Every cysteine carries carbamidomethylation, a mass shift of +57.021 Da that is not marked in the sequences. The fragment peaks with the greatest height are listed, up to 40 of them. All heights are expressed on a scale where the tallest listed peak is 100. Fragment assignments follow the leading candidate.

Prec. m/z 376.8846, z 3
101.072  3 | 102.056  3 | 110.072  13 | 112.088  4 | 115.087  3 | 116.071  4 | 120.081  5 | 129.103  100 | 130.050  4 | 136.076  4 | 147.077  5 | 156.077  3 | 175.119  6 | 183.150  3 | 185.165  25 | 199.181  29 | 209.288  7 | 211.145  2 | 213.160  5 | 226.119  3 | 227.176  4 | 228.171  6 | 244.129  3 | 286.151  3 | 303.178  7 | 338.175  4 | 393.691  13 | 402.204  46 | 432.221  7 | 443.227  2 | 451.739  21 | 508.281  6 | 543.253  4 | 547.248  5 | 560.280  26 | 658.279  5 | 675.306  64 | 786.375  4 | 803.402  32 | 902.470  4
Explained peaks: y1 at 147.077 | y2 at 303.178 | y3 at 432.221 | y4 at 560.280 | y5 at 675.306 | y6 at 803.402 | y6^2+ at 402.204 | y7 at 902.470 | y7^2+ at 451.739 | y8^2+ at 508.281 | b2 at 227.176 | y1-NH3 at 130.050 | y2-NH3 at 286.151 | y4-NH3 at 543.253 | y5-NH3 at 658.279 | y6-NH3 at 786.375 | y6-NH3^2+ at 393.691 | y7-NH3^2+ at 443.227 | a2 at 199.181 | int IV-CO at 185.165 | int IV at 213.160 | int VK at 228.171 | int KD at 244.129 | imm(Q) at 101.072 | imm(E) at 102.056 | imm(R-NH3) at 112.088
Proposed sequence: IIVKDQERQ
Certainty: almost certain
PTMs: none
Formula: C48H85N15O16
Bond coverage: 8 of 8
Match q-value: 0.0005
Cleavage: one end was not made by the enzyme

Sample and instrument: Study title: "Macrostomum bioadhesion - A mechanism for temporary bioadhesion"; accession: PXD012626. Sample: Macrostomum lignano. Sample details: strain: DV1; material: tail tissue; extract: deglycosylated. Enzymatic digestion was performed using Lys-N. MS2 spectra: HCD, acquired on Q Exactive.